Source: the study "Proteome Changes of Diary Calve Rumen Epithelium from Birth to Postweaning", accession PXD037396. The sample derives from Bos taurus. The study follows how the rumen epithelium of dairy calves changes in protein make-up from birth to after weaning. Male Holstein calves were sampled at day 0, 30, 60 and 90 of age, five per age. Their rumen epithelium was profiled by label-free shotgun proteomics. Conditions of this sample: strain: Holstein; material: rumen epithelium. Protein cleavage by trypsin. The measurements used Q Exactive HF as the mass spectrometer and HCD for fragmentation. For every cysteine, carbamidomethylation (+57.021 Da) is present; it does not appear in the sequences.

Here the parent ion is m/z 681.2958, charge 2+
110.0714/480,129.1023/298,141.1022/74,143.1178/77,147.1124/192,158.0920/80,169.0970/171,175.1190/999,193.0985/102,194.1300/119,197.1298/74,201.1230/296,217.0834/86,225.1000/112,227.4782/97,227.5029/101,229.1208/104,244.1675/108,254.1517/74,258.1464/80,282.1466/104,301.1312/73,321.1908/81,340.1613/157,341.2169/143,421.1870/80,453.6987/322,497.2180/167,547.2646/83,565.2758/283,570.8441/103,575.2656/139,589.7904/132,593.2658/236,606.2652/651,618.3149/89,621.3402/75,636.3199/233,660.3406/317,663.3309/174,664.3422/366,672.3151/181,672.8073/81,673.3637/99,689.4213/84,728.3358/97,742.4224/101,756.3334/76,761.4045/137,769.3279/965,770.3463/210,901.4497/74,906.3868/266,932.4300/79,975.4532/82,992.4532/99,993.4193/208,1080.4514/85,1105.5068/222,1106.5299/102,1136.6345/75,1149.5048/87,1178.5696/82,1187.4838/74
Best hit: [Gln->pyro-Glu]-QGLSSHYGQMDR
Confidence: almost certain
Modifications: cyclisation to pyroglutamate on the N-terminus
Molecular formula: C56H84N18O20S
Monoisotopic mass: 1360.5830 Da
Precursor error: -4.4 ppm
Explained intensity: 53%
Bonds covered: 7 of 11
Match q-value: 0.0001
Protein: Repetin (RPTN, A0A3Q1M4I0)
Location: 368-379
Organism: Bos taurus
Order not fixed by the main ion series: Q1-L3, G8-Q9, M10-D11
Labelled peaks:
| m/z | ion |
|---|---|
| 110.07 | immonium H |
| 158.09 | y1-NH3 |
| 175.12 | y1 |
| 201.12 | int(LS) |
| 225.10 | int(SH) |
| 254.15 | a3 |
| 258.15 | int(GLS) |
| 282.15 | b3 |
| 301.13 | int(HY) |
| 421.19 | y3 |
| 453.70 | y7++ |
| 497.22 | y8++ |
| 565.28 | a6 |
| 575.27 | b6-H2O |
| 593.27 | b6 |
| 606.27 | y5 |
| 728.34 | a7 |
| 756.33 | b7 |
| 769.33 | y6 |
| 906.39 | y7 |
| 993.42 | y8 |
| 1080.45 | y9 |
| 1187.48 | b11 |